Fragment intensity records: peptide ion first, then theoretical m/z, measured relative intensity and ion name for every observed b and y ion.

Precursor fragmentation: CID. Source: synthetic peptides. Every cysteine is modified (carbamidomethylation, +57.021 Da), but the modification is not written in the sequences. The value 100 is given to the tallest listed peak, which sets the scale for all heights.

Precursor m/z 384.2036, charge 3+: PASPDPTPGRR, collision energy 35
[
• 169.097 — 2 (b2)
• 243.151 — 4 (y4++)
• 256.129 — 4 (b3)
• 342.201 — 100 (y6++)
• 448.241 — 4 (y8++)
• 468.209 — 33 (b5)
• 485.294 — 3 (y4)
• 491.757 — 9 (y9++)
• 527.275 — 6 (y10++)
]

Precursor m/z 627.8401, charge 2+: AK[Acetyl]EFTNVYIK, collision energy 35
[
• 242.150 — 29 (b2)
• 260.197 — 5 (y2)
• 371.193 — 21 (b3)
• 423.260 — 21 (y3)
• 518.261 — 7 (b4)
• 522.329 — 5 (y4)
• 592.322 — 9 (y9++)
• 619.309 — 18 (b5)
• 636.372 — 9 (y5)
• 733.352 — 2 (b6)
• 737.419 — 20 (y6)
• 832.420 — 13 (b7)
• 884.488 — 48 (y7)
• 995.483 — 11 (b8)
• 1013.530 — 100 (y8)
• 1108.567 — 23 (b9)
]

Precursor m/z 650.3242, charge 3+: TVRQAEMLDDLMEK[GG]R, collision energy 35
[
• 201.123 — 4 (b2)
• 243.145 — 3 (b4++)
• 339.174 — 10 (y4++)
• 343.185 — 3 (b6++)
• 357.224 — 6 (b3)
• 395.716 — 10 (y5++)
• 408.705 — 7 (b7++)
• 417.257 — 38 (y2)
• 453.229 — 9 (y6++)
• 465.247 — 14 (b8++)
• 485.283 — 8 (b4)
• 510.743 — 11 (y7++)
• 522.761 — 16 (b9++)
• 546.299 — 73 (y3)
• 556.320 — 12 (b5)
• 567.285 — 13 (y8++)
• 580.274 — 49 (b10++)
• 632.805 — 45 (y9++)
• 636.816 — 31 (b11++)
• 677.340 — 100 (y4)
• 685.363 — 26 (b6)
• 697.326 — 3 (y10++)
• 702.336 — 10 (b12++)
• 732.845 — 5 (y11++)
• 766.858 — 13 (b13++)
• 790.424 — 20 (y5)
• 796.874 — 5 (y12++)
• 816.403 — 32 (b7)
• 874.925 — 6 (y13++)
• 887.927 — 11 (b14++)
• 905.451 — 17 (y6)
• 929.487 — 14 (b8)
• 1020.478 — 24 (y7)
• 1044.514 — 7 (b9)
• 1133.562 — 3 (y8)
• 1159.541 — 19 (b10)
• 1272.625 — 6 (b11)
• 1403.666 — 2 (b12)
]

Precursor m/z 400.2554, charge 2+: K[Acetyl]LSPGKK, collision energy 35
[
• 147.113 — 23 (y1)
• 215.145 — 2 (y4++)
• 258.661 — 1 (y5++)
• 275.208 — 9 (y2)
• 284.197 — 54 (b2)
• 315.203 — 2 (y6++)
• 327.203 — 13 (b6++)
• 371.229 — 61 (b3)
• 429.282 — 1 (y4)
• 516.314 — 100 (y5)
• 525.303 — 20 (b5)
• 629.398 — 2 (y6)
• 653.398 — 26 (b6)
]